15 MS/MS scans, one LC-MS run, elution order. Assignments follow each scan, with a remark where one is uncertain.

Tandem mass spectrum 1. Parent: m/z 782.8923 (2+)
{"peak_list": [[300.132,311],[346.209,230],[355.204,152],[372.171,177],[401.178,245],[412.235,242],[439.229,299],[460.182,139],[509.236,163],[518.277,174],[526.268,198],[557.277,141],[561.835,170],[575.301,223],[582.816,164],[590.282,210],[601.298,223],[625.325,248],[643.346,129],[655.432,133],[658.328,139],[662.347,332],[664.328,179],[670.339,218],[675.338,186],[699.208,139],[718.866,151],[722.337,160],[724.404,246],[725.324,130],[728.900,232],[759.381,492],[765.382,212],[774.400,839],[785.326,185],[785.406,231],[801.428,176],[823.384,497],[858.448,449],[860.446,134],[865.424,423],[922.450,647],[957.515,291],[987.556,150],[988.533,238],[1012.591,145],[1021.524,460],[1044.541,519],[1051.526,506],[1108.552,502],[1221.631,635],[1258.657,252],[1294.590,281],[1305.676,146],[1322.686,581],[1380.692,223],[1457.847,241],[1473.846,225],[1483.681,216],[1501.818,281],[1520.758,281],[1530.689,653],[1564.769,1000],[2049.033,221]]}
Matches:
1) GQGTLSVVTM(ox)YH(cam)AK | fair
Peak identities:
412.235,y3
439.229,b5-18
526.268,b6-18
575.301,y4
625.325,b7-18
643.346,b7
722.337,y5
724.404,b8-18
759.381,y6-64
823.384,y6
858.448,y7-64
922.450,y7
1021.524,y8
1108.552,y9
1221.631,y10
1305.676,y11-17
1322.686,y11

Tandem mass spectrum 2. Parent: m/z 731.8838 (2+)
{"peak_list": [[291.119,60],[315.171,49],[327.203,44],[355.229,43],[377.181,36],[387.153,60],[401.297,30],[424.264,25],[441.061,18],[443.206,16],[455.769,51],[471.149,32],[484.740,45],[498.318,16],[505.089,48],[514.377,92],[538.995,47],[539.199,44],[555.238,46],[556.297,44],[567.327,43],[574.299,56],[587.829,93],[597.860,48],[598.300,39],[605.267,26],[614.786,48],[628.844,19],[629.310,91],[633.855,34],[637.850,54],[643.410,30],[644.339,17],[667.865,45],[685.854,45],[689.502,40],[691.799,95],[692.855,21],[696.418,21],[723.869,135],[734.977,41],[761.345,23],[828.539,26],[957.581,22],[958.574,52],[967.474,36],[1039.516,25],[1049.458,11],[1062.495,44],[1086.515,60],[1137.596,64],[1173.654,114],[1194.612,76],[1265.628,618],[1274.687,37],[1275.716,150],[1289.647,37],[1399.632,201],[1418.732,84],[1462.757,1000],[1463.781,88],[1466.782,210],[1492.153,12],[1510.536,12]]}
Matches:
1) GMTSEEK(cam)EILIR | speculative
Peak identities:
401.297,y3
514.377,y4
628.844,y10-18^2+
637.850,y10^2+
643.410,y5
828.539,y6
957.581,y7
1062.495,b9
1173.654,y9
1274.687,y10

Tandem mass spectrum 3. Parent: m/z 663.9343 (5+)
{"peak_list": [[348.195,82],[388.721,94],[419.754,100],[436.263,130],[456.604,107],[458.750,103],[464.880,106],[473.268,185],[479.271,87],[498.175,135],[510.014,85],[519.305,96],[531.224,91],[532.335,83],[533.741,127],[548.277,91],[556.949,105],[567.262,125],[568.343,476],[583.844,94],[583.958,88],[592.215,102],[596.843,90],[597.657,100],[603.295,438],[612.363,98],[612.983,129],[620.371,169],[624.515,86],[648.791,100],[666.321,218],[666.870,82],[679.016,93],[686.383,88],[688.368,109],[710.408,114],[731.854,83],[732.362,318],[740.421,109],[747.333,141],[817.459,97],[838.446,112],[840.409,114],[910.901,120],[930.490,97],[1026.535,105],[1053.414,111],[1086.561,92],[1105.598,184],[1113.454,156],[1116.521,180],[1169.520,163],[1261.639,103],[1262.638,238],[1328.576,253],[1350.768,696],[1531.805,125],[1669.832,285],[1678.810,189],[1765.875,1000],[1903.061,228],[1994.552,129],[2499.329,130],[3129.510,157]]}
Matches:
1) KGHVLFRPTVSQQQSC(cam)PTC(cam)STSLLN(deam)GHFK | fair
Peak identities:
419.754,b7^2+
458.750,y8^2+
568.343,b10^2+
603.295,y5
666.870,b12-18^2+
731.854,y13^2+
838.446,b15-18^2+
910.901,y16-17^2+
1026.535,b18^2+
1086.561,y10-18
1350.768,b12

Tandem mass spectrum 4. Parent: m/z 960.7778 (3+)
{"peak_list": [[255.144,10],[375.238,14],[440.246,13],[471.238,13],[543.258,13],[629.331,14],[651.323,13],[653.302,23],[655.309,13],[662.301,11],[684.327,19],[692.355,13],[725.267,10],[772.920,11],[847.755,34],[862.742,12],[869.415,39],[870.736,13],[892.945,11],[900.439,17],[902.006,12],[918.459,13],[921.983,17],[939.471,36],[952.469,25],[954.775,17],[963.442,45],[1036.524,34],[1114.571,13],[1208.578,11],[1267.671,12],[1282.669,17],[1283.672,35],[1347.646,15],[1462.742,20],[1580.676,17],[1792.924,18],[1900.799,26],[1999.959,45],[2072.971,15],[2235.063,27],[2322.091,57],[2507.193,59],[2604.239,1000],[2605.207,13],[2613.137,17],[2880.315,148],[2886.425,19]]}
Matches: unknown

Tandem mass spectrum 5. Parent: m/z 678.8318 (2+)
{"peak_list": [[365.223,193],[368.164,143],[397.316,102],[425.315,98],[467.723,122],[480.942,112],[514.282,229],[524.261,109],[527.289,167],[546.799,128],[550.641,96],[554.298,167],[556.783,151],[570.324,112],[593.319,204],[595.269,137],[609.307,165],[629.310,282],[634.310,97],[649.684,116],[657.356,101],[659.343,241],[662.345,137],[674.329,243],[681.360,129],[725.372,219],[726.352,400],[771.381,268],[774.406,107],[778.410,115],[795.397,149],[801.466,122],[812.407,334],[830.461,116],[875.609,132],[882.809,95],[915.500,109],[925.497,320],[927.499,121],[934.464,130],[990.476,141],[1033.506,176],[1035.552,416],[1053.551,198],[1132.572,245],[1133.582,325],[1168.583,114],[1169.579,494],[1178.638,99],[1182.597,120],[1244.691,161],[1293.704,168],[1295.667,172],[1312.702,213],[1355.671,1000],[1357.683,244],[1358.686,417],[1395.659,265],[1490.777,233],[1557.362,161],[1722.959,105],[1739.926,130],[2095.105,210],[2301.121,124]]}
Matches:
1) TSDQIH(ox)FFFAK | speculative
Peak identities:
365.223,y3
527.289,y8^2+
659.343,y5
795.397,y6-17
812.407,y6
925.497,y7
1053.551,y8
1168.583,y9

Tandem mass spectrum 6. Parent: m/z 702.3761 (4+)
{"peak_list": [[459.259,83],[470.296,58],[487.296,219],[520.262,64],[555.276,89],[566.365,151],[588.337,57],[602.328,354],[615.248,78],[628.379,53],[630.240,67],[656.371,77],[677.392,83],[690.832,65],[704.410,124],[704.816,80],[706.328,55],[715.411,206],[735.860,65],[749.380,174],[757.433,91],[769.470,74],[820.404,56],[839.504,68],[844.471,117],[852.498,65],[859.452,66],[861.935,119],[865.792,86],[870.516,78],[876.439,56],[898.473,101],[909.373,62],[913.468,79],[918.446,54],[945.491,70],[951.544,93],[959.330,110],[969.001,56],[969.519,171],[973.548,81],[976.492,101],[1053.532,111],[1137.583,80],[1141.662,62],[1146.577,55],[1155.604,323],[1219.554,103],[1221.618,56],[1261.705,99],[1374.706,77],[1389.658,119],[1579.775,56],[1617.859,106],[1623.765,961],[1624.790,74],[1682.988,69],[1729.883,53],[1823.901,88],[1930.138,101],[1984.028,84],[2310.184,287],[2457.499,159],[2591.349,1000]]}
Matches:
1) ITPGKPYILTVPGHLDEMQ(deam)LDIQAR | fair
Peak identities:
487.296,y4
588.337,internal PYILT
602.328,y5
715.411,y6
757.433,b7
852.498,b8-18
861.935,y15^2+
870.516,b8
898.473,y24^3+
969.001,y17^2+
1146.577,y20-18^2+
1155.604,y20^2+
1219.554,y10
1623.765,y14
1823.901,y16
2310.184,y20

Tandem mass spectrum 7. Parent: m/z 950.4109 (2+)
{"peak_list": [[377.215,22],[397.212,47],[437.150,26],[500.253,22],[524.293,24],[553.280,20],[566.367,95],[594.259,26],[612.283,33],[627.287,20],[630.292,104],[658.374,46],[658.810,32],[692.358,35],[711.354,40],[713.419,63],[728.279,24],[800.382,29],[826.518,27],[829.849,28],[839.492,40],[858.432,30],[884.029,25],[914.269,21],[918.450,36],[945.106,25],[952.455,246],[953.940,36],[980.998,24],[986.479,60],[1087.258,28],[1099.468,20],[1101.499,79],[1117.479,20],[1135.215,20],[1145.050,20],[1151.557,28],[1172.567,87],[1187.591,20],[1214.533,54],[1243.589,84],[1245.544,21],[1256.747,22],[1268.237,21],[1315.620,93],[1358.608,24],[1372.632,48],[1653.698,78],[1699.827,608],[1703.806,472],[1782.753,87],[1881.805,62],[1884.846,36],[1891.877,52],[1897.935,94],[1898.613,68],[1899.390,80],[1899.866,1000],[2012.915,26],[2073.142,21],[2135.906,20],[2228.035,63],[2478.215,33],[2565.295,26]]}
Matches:
1) YGFC(cam)EAADQFHVLDEV | good
PTMs: carbamidomethylation on C4
Chemical formula: C85H118N20O28S
Monoisotopic mass: 1898.8145 Da
Source protein: Complement component C8 gamma chain (C8G, P07360)
Location: 185-200
Stretches of unproven order: Y1-C4, A7-D8, H11-D14
Peak identities:
711.354,y6
728.279,b6
858.432,y7
986.479,y8
1172.567,y10
1243.589,y11
1372.632,y12
1653.698,b14
1782.753,b15

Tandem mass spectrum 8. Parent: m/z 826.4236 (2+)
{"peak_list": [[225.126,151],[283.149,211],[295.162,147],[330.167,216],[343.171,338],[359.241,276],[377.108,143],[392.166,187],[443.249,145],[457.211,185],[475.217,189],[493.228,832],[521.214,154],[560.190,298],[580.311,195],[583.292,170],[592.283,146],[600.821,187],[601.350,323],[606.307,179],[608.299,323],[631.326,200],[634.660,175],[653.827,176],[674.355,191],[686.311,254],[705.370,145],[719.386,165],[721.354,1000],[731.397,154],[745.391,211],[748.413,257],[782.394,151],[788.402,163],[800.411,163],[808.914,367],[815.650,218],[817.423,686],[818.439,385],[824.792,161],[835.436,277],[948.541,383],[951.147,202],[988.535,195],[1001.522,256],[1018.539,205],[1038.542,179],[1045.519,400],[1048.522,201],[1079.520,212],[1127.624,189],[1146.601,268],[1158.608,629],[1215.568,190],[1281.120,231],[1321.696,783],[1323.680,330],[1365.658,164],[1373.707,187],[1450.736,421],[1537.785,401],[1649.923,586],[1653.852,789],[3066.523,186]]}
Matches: no reliable match

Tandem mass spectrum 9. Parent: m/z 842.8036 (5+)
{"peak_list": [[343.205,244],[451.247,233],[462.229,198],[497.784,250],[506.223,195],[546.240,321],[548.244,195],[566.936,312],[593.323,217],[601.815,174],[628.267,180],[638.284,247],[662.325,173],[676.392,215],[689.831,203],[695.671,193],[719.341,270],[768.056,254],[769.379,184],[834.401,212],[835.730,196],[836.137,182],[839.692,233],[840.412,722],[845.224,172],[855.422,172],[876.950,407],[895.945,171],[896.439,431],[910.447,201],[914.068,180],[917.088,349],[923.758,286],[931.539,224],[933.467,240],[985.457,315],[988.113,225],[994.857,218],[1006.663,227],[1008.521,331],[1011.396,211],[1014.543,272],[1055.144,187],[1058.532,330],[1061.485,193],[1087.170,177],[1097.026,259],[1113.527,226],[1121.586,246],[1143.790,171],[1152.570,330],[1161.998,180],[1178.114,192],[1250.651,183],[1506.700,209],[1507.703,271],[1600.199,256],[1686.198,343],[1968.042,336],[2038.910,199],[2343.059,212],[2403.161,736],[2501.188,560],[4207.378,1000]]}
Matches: no confident match

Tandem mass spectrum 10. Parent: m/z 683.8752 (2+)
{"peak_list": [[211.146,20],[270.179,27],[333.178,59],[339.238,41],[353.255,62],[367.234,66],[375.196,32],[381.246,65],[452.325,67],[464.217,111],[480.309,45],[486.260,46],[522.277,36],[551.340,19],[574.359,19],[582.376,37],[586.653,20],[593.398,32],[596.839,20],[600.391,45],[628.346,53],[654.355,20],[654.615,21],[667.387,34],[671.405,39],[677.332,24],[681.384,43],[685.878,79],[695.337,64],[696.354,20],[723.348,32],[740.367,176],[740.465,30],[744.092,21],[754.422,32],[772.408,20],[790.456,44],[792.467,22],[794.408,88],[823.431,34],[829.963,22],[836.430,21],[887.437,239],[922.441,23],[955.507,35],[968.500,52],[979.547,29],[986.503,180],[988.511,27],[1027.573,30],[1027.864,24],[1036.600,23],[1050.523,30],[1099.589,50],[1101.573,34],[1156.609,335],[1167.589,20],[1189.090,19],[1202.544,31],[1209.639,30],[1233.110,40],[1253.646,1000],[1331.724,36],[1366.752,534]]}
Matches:
1) LPGLVFLYME(cam)K | tentative
2) LPGLVFLYMEK(cam) | speculative
The fragments leave the site open.
Peak identities for the first candidate:
211.146,b2
333.178,y2
353.255,a4
367.234,internal PGLV
381.246,b4
464.217,y3
723.348,y5-17
740.367,y5
740.465,b7
887.437,y6
968.500,y7-18
986.503,y7
1099.589,y8
1156.609,y9
1253.646,y10
1366.752,prec

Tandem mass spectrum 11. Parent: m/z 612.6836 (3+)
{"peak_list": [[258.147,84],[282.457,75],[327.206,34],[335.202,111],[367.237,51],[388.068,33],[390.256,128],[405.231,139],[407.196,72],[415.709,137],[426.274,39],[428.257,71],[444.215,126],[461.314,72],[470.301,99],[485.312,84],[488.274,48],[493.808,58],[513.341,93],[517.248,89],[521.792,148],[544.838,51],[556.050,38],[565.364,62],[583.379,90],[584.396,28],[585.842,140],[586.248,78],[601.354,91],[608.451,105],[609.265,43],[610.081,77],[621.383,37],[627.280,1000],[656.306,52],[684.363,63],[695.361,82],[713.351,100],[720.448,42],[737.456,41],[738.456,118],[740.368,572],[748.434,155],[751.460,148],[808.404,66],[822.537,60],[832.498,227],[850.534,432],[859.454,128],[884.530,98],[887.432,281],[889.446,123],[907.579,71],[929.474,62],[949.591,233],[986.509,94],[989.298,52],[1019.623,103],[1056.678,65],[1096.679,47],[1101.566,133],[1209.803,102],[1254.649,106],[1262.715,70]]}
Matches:
1) VLEKLPGLVFLYM(cam)EK | tentative
2) VLEKLPGLVFLYME(cam)K | speculative
The fragments leave the site open.
Peak identities for the first candidate:
258.147,y2-18
444.215,y6^2+
470.301,b4
565.364,b5-18
583.379,b5
609.265,y4-18
627.280,y4
737.456,b7
740.368,y5
850.534,b8
887.432,y6
949.591,b9
986.509,y7
1096.679,b10

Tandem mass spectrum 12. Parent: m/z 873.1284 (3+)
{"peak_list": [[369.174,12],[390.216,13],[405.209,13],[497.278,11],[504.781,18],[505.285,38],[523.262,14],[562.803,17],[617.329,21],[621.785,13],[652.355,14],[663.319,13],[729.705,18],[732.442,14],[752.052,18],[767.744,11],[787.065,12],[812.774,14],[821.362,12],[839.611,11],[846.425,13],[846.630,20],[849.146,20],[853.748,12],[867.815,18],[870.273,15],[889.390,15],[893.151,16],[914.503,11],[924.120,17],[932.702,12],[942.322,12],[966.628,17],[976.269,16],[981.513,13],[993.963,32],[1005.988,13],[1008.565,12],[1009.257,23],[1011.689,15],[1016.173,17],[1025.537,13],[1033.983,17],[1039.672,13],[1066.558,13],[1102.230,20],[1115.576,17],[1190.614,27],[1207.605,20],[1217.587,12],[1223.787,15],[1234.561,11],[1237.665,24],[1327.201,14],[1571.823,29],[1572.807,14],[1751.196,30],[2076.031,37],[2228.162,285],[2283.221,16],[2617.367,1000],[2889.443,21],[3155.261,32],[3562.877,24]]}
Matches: no reliable match

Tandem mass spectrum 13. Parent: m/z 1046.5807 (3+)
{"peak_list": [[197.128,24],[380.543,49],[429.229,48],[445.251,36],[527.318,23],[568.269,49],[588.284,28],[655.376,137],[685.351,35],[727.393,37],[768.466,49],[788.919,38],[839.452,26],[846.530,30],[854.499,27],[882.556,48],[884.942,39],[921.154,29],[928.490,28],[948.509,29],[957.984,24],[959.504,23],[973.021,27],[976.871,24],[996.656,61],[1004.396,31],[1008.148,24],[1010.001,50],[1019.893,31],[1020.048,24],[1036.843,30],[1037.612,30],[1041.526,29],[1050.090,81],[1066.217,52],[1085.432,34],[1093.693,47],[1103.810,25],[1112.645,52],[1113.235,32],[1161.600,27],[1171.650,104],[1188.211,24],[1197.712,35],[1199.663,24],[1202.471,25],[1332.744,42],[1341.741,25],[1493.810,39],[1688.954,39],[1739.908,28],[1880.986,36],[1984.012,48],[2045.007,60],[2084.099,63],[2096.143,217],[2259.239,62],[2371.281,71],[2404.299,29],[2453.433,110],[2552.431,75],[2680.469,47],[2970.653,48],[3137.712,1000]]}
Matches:
1) VAEGTQVLELPFKGDDITMVLILPK(cam)PEK | speculative
2) VAEGTQVLELPFKGDDITMVLILPKPE(cam)K | speculative
The fragments leave the site open.
Peak identities for the first candidate:
568.269,b6-18
655.376,y5
685.351,b7
768.466,y6
1093.693,y9
2045.007,b19
2552.431,y22
2680.469,y23
3137.712,prec

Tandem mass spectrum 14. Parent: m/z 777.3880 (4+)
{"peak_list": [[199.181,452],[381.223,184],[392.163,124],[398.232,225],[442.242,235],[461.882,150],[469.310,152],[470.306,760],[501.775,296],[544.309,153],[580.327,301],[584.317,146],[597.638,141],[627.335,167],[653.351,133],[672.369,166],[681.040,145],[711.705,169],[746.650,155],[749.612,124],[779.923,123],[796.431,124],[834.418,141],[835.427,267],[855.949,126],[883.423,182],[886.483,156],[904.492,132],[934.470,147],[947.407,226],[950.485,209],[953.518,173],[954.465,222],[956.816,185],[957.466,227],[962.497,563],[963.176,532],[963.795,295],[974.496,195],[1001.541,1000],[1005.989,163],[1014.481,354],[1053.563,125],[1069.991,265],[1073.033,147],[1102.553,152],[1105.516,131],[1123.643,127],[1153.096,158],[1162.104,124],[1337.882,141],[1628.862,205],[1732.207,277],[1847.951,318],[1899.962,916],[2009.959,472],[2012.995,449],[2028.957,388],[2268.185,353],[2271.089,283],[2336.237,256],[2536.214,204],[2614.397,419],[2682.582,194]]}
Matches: unassigned

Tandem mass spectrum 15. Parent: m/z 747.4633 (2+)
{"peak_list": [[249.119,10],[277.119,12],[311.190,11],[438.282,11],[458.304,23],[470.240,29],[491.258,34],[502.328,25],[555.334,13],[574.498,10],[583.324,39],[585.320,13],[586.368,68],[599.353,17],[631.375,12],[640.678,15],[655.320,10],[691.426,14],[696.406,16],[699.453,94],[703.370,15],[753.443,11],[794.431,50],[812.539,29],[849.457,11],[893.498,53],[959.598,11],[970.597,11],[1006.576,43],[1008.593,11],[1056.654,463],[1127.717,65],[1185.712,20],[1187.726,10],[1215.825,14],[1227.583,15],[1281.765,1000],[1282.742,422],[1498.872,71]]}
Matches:
1) LVPGAPFLLQALVR | firm
PTMs: none
Chemical formula: C72H120N18O16
Monoisotopic mass: 1492.9130 Da
Stretches of unproven order: L1-V2, P3-A5, A11-R14
Peak identities:
458.304,y4
470.240,internal PGAPF
583.324,internal PGAPFL
586.368,y5
599.353,internal PFLLQ
699.453,y6
812.539,y7
959.598,y8
1056.654,y9
1281.765,y12

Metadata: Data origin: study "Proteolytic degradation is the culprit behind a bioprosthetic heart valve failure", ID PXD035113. The sample under study is from Homo sapiens. Enzyme used for proteolysis: trypsin. Acquired on maXis.